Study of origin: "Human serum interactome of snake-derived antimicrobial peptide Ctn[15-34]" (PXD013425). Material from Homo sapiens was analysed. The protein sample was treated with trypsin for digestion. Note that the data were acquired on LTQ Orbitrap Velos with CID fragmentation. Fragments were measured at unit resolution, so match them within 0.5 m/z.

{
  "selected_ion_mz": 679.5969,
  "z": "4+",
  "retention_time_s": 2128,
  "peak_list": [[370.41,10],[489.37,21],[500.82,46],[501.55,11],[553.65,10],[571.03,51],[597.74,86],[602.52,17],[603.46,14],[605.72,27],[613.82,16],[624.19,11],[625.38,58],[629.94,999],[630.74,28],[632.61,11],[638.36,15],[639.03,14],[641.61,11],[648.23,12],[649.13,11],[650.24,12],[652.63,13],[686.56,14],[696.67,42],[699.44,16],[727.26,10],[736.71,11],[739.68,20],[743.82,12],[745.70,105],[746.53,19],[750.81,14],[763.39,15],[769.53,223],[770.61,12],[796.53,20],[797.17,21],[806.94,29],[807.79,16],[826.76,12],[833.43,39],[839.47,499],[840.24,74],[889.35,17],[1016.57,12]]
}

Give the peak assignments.
489.37: y4
500.82: y13^3
696.67: y18^3
739.68: y6
745.70: y19^3 or b13-H2O^2
769.53: y20^3
806.94: y21^3
839.47: y22^3

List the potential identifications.
AEPLAFTFSHDYKGSTSHHLVSRK (0.99)

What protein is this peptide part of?
Apolipoprotein B-100 (APOB, P04114), residues 1935 to 1958.

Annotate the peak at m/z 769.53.
The ion y20^3 gives the peak at m/z 769.53; it corresponds to the last 20 residues (AFTFSHDYKGSTSHHLVSRK), charge 3+.

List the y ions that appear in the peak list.
y4, y6, y13, y18, y20, y21 and y22.